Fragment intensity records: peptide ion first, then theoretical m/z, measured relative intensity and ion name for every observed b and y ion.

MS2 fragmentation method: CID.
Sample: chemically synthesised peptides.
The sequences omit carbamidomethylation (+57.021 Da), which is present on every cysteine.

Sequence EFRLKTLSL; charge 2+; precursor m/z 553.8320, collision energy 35
• 219.134 → 16 <y_2+>
• 277.118 → 1 <b_2+>
• 281.184 → 1 <y_5++>
• 332.218 → 2 <y_3+>
• 337.703 → 1 <b_5++>
• 337.726 → 1 <y_6++>
• 388.227 → 1 <b_6++>
• 415.777 → 4 <y_7++>
• 433.219 → 10 <b_3+>
• 433.266 → 10 <y_4+>
• 444.769 → 5 <b_7++>
• 488.285 → 26 <b_8++>
• 489.311 → 100 <y_8++>
• 546.303 → 5 <b_4+>
• 561.361 → 2 <y_5+>
• 674.398 → 30 <b_5+>
• 674.445 → 30 <y_6+>
• 775.446 → 7 <b_6+>
• 830.546 → 2 <y_7+>
• 888.530 → 22 <b_7+>
• 975.562 → 1 <b_8+>
• 977.614 → 1 <y_8+>

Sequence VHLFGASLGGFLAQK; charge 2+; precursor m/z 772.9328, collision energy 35
• 237.135 → 32 <b_2+>
• 275.171 → 3 <y_2+>
• 346.208 → 11 <y_3+>
• 350.219 → 61 <b_3+>
• 413.235 → 1 <b_8++>
• 417.248 → 1 <y_8++>
• 459.293 → 10 <y_4+>
• 470.256 → 2 <b_10++>
• 496.282 → 2 <y_10++>
• 497.287 → 18 <b_4+>
• 543.790 → 1 <b_11++>
• 554.309 → 12 <b_5+>
• 598.327 → 3 <y_12++>
• 600.332 → 2 <b_12++>
• 606.361 → 6 <y_5+>
• 625.346 → 38 <b_6+>
• 635.851 → 2 <b_13++>
• 654.869 → 5 <y_13++>
• 663.382 → 22 <y_6+>
• 699.880 → 5 <b_14++>
• 712.378 → 15 <b_7+>
• 720.404 → 71 <y_7+>
• 723.399 → 45 <y_14++>
• 825.462 → 37 <b_8+>
• 833.488 → 23 <y_8+>
• 882.483 → 19 <b_9+>
• 920.520 → 50 <y_9+>
• 939.505 → 7 <b_10+>
• 991.557 → 24 <y_10+>
• 1048.579 → 80 <y_11+>
• 1086.573 → 14 <b_11+>
• 1195.647 → 100 <y_12+>
• 1199.657 → 20 <b_12+>
• 1270.694 → 15 <b_13+>
• 1308.731 → 98 <y_13+>
• 1398.753 → 10 <b_14+>
• 1445.790 → 1 <y_14+>

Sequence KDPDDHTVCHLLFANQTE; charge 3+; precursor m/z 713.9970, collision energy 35
• 244.129 → 3 <b_2+>
• 249.108 → 7 <y_2+>
• 286.122 → 1 <b_5++>
• 341.182 → 2 <b_3+>
• 377.167 → 2 <y_3+>
• 405.175 → 1 <b_7++>
• 454.709 → 2 <b_8++>
• 456.209 → 5 <b_4+>
• 491.210 → 4 <y_4+>
• 534.724 → 2 <b_9++>
• 562.247 → 5 <y_5+>
• 571.236 → 5 <b_5+>
• 603.254 → 5 <b_10++>
• 659.796 → 36 <b_11++>
• 666.324 → 4 <y_11++>
• 708.295 → 1 <b_6+>
• 716.338 → 1 <b_12++>
• 716.848 → 1 <y_12++>
• 785.378 → 2 <y_13++>
• 789.872 → 28 <b_13++>
• 809.342 → 2 <b_7+>
• 822.399 → 2 <y_7+>
• 825.391 → 42 <b_14++>
• 842.891 → 4 <y_14++>
• 882.412 → 34 <b_15++>
• 900.404 → 1 <y_15++>
• 908.411 → 2 <b_8+>
• 935.483 → 1 <y_8+>
• 946.441 → 100 <b_16++>
• 948.931 → 10 <y_16++>
• 996.965 → 41 <b_17++>
• 1006.444 → 21 <y_17++>
• 1068.442 → 1 <b_9+>
• 1072.542 → 3 <y_9+>
• 1205.500 → 1 <b_10+>
• 1232.573 → 1 <y_10+>
• 1318.584 → 1 <b_11+>
• 1331.641 → 1 <y_11+>
• 1431.669 → 1 <b_12+>
• 1432.689 → 1 <y_12+>
• 1763.817 → 1 <b_15+>

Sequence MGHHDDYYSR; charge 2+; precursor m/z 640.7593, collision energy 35
• 262.151 → 5 <y_2+>
• 326.128 → 33 <b_3+>
• 347.124 → 2 <b_6++>
• 352.156 → 3 <y_5++>
• 425.214 → 4 <y_3+>
• 428.656 → 4 <b_7++>
• 463.187 → 14 <b_4+>
• 478.199 → 24 <y_7++>
• 546.728 → 93 <y_8++>
• 553.703 → 7 <b_9++>
• 578.214 → 30 <b_5+>
• 588.278 → 100 <y_4+>
• 693.241 → 30 <b_6+>
• 703.305 → 15 <y_5+>
• 818.332 → 58 <y_6+>
• 856.304 → 6 <b_7+>
• 955.390 → 98 <y_7+>
• 1019.368 → 2 <b_8+>
• 1092.449 → 2 <y_8+>
• 1106.400 → 4 <b_9+>
• 1149.471 → 7 <y_9+>

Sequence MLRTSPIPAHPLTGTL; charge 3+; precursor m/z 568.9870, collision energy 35
• 201.120 → 1 <b_3++>
• 233.150 → 2 <y_2+>
• 245.132 → 1 <b_2+>
• 251.644 → 1 <b_4++>
• 290.171 → 1 <y_3+>
• 295.160 → 1 <b_5++>
• 343.686 → 47 <b_6++>
• 369.711 → 1 <y_7++>
• 391.219 → 8 <y_4+>
• 400.228 → 82 <b_7++>
• 401.233 → 5 <b_3+>
• 405.229 → 1 <y_8++>
• 448.755 → 4 <b_8++>
• 453.756 → 75 <y_9++>
• 484.273 → 3 <b_9++>
• 504.303 → 1 <y_5+>
• 510.298 → 3 <y_10++>
• 552.803 → 6 <b_10++>
• 558.824 → 2 <y_11++>
• 589.313 → 3 <b_5+>
• 601.329 → 2 <b_11++>
• 601.356 → 2 <y_6+>
• 602.340 → 1 <y_12++>
• 652.864 → 1 <y_13++>
• 657.871 → 20 <b_12++>
• 686.365 → 2 <b_6+>
• 708.395 → 17 <b_13++>
• 730.915 → 2 <y_14++>
• 736.906 → 10 <b_14++>
• 738.414 → 5 <y_7+>
• 787.430 → 100 <b_15++>
• 787.457 → 100 <y_15++>
• 799.449 → 63 <b_7+>
• 809.452 → 1 <y_8+>
• 906.504 → 59 <y_9+>
• 967.539 → 1 <b_9+>
• 1019.588 → 1 <y_10+>

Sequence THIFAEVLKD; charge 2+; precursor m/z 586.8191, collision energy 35
• 239.114 → 60 <b_2+>
• 262.140 → 18 <y_2+>
• 302.171 → 1 <y_5++>
• 350.177 → 1 <b_6++>
• 352.198 → 49 <b_3+>
• 375.224 → 9 <y_3+>
• 399.711 → 1 <b_7++>
• 411.224 → 1 <y_7++>
• 456.253 → 2 <b_8++>
• 474.292 → 9 <y_4+>
• 499.266 → 7 <b_4+>
• 520.300 → 11 <b_9++>
• 536.295 → 23 <y_9++>
• 570.303 → 8 <b_5+>
• 603.335 → 5 <y_5+>
• 674.372 → 14 <y_6+>
• 699.346 → 14 <b_6+>
• 798.414 → 33 <b_7+>
• 821.440 → 74 <y_7+>
• 911.499 → 66 <b_8+>
• 934.524 → 100 <y_8+>
• 1039.594 → 1 <b_9+>
• 1071.583 → 1 <y_9+>

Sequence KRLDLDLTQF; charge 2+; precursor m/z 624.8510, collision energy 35
• 285.203 → 2 <b_2+>
• 294.145 → 9 <y_2+>
• 371.216 → 4 <b_6++>
• 395.193 → 6 <y_3+>
• 398.287 → 2 <b_3+>
• 427.758 → 4 <b_7++>
• 478.282 → 6 <b_8++>
• 508.277 → 8 <y_4+>
• 513.314 → 14 <b_4+>
• 542.311 → 100 <b_9++>
• 736.388 → 4 <y_6+>
• 741.425 → 37 <b_6+>
• 851.415 → 3 <y_7+>
• 854.509 → 29 <b_7+>
• 955.557 → 19 <b_8+>
• 964.499 → 2 <y_8+>
• 1083.616 → 5 <b_9+>
• 1120.600 → 2 <y_9+>

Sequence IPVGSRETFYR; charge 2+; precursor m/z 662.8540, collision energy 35
• 211.144 → 6 <b_2+>
• 310.213 → 6 <b_3+>
• 338.182 → 10 <y_2+>
• 358.174 → 2 <y_5++>
• 367.234 → 5 <b_4+>
• 436.225 → 5 <y_6++>
• 454.266 → 3 <b_5+>
• 479.741 → 3 <y_7++>
• 485.251 → 13 <y_3+>
• 494.267 → 3 <b_9++>
• 508.251 → 27 <y_8++>
• 557.786 → 25 <y_9++>
• 575.798 → 7 <b_10++>
• 586.298 → 74 <y_4+>
• 606.312 → 100 <y_10++>
• 610.367 → 19 <b_6+>
• 715.341 → 37 <y_5+>
• 739.410 → 46 <b_7+>
• 840.457 → 10 <b_8+>
• 871.442 → 2 <y_6+>
• 958.474 → 4 <y_7+>
• 987.526 → 22 <b_9+>
• 1015.496 → 7 <y_8+>
• 1114.564 → 5 <y_9+>
• 1150.589 → 78 <b_10+>
• 1211.617 → 2 <y_10+>

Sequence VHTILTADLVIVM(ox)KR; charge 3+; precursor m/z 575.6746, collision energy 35
• 175.119 → 1 <y_1+>
• 226.137 → 1 <b_4++>
• 237.135 → 17 <b_2+>
• 275.163 → 1 <y_4++>
• 303.214 → 1 <y_2+>
• 331.705 → 2 <y_5++>
• 333.203 → 1 <b_6++>
• 338.182 → 3 <b_3+>
• 368.721 → 1 <b_7++>
• 381.239 → 3 <y_6++>
• 426.235 → 1 <b_8++>
• 437.781 → 8 <y_7++>
• 450.249 → 2 <y_3+>
• 451.266 → 1 <b_4+>
• 482.777 → 2 <b_9++>
• 495.294 → 1 <y_8++>
• 530.813 → 2 <y_9++>
• 549.318 → 11 <y_4+>
• 581.337 → 1 <y_10++>
• 637.879 → 8 <y_11++>
• 662.402 → 8 <y_5+>
• 665.398 → 2 <b_6+>
• 694.421 → 20 <y_12++>
• 711.905 → 1 <b_13++>
• 736.435 → 11 <b_7+>
• 744.945 → 100 <y_13++>
• 761.470 → 3 <y_6+>
• 775.952 → 1 <b_14++>
• 851.462 → 2 <b_8+>
• 874.554 → 1 <y_7+>
• 964.546 → 2 <b_9+>
• 989.581 → 1 <y_8+>
• 1063.615 → 1 <b_10+>
• 1161.666 → 1 <y_10+>
• 1176.699 → 1 <b_11+>
• 1274.750 → 1 <y_11+>
• 1275.767 → 1 <b_12+>
• 1422.802 → 1 <b_13+>

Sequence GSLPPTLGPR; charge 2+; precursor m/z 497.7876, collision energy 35
• 145.061 → 1 <b_2+>
• 175.119 → 1 <y_1+>
• 258.145 → 2 <b_3+>
• 272.166 → 1 <y_5++>
• 272.172 → 1 <y_2+>
• 320.692 → 1 <y_6++>
• 329.193 → 3 <y_3+>
• 355.198 → 1 <b_4+>
• 369.219 → 100 <y_7++>
• 425.761 → 13 <y_8++>
• 442.277 → 1 <y_4+>
• 452.250 → 1 <b_5+>
• 543.325 → 1 <y_5+>
• 553.298 → 1 <b_6+>
• 640.378 → 4 <y_6+>
• 666.382 → 2 <b_7+>
• 723.404 → 1 <b_8+>
• 737.430 → 24 <y_7+>
• 820.456 → 1 <b_9+>
• 850.515 → 1 <y_8+>